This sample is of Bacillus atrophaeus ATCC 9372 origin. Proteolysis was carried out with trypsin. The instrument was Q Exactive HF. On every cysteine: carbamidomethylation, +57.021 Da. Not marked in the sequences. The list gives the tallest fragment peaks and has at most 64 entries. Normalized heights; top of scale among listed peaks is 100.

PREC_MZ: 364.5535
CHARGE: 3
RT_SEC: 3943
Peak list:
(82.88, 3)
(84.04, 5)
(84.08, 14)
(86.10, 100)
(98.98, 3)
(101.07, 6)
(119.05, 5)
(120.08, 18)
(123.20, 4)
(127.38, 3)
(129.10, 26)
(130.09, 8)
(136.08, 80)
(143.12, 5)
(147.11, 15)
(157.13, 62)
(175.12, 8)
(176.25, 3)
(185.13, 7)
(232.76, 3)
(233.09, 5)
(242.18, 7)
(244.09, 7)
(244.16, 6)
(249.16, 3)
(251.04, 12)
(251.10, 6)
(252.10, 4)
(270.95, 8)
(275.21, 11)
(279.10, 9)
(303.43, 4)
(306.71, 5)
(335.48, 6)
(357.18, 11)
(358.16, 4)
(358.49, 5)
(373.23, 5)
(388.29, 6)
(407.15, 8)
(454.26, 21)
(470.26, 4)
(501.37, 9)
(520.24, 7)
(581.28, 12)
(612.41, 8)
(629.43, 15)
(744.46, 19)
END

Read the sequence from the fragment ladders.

The precursor ion at m/z 364.5535 carries charge 3+, so its neutral mass is 1090.639 Da.

y ions in order from the C-terminus, measured from water plus a proton (19.018):
y1 147.11: +128.09 = K
y2 275.21: +128.10 = K
y3 388.29: +113.08 = L/I
y4 501.37: +113.08 = L/I
y5 629.43: +128.06 = Q
y6 744.46: +115.03 = D
MH+ - last y ion: 347.19 = a stretch that the mass alone does not identify

Partial sequence: [347.19 Da]DQLLKK. Leu and Ile weigh the same, so both are written L.

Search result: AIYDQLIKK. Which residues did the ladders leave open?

347.19: AIY, 347.185 by calculation
Total: 1090.639 Da calculated, 1090.639 Da from the precursor.

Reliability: 99%
Ion assignments:
y1 147.11
y2 275.21
y3 388.29
y4 501.37
y5 629.43
y6 744.46
y7^2 454.26
b2 185.13
y1-H2O 129.10
y1-NH3 130.09
y5-NH3 612.41
y5-NH3^2 306.71
a2 157.13
int. IK 242.18
int. DQ 244.09
int. YD-CO 251.10
int. YD 279.10
int. DQL 357.18
int. YDQ 407.15
int. DQLI 470.26
int. IYDQ 520.24
Q-NH3 immonium 84.04
K-NH3 immonium 84.08
L/I immonium 86.10
Q immonium 101.07
Y immonium 136.08